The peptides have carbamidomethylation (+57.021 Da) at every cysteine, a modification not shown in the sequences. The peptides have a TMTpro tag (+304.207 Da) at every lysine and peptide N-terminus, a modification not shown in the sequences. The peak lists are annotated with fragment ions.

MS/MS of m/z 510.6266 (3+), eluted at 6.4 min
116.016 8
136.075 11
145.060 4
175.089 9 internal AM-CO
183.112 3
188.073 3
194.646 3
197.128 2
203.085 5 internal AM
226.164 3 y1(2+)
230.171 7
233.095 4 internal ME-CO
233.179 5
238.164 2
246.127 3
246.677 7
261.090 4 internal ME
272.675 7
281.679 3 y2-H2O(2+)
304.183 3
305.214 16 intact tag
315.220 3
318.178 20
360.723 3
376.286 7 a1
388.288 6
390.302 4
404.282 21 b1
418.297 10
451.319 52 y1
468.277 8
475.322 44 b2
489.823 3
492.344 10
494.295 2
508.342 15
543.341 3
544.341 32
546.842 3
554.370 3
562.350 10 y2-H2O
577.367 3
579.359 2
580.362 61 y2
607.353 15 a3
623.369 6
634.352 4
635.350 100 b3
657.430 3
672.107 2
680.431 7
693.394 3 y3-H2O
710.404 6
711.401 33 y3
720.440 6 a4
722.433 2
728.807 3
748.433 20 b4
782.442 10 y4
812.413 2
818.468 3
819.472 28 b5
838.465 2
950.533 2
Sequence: VACIAMEK (prob. 0.99)
Cleavages seen: 7 of 7 | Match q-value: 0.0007 | Protein: Peripheral plasma membrane protein CASK (CASK, O14936) | Position in protein: 682-689 | Species: Homo sapiens | Neutral mass: 1528.858 Da

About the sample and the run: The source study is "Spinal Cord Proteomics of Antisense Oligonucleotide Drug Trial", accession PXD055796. Sample from Homo sapiens. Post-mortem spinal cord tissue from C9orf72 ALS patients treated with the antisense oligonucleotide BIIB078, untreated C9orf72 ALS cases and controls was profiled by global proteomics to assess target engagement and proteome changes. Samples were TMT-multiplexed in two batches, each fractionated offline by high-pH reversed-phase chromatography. Proteolysis was carried out with trypsin. The measurements used Orbitrap Astral as the mass spectrometer and HCD for fragmentation.